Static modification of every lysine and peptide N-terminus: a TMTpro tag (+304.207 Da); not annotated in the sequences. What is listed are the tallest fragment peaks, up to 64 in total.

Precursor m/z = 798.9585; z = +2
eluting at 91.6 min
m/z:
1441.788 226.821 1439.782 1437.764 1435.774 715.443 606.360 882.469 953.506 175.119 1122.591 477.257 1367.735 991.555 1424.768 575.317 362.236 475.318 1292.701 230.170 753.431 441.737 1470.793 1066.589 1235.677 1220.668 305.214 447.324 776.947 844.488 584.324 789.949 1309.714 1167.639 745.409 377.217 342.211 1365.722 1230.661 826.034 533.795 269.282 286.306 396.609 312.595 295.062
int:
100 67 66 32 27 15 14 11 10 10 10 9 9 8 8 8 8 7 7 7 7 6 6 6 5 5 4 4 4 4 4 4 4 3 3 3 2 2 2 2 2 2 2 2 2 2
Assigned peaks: [(715.443, "y7"), (606.360, "b3"), (882.469, "b5"), (953.506, "b6"), (175.119, "y1"), (1122.591, "y10"), (991.555, "y9"), (362.236, "b1"), (475.318, "b2"), (753.431, "b4"), (1066.589, "b7"), (1235.677, "y11"), (1220.668, "b9-H2O"), (305.214, "tag ion"), (447.324, "a2"), (844.488, "y8"), (789.949, "parent-H2O++"), (1309.714, "b10"), (1167.639, "b8"), (342.211, "y3-NH3")]
Peptide candidates: {"GLMFEALTAAIR": "almost certain"}
Precursor neutral mass: 1595.902 Da
Residues whose order the peaks leave open: none

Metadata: Cleavage enzyme: trypsin. Mass spectrometer used: Orbitrap Fusion Lumos.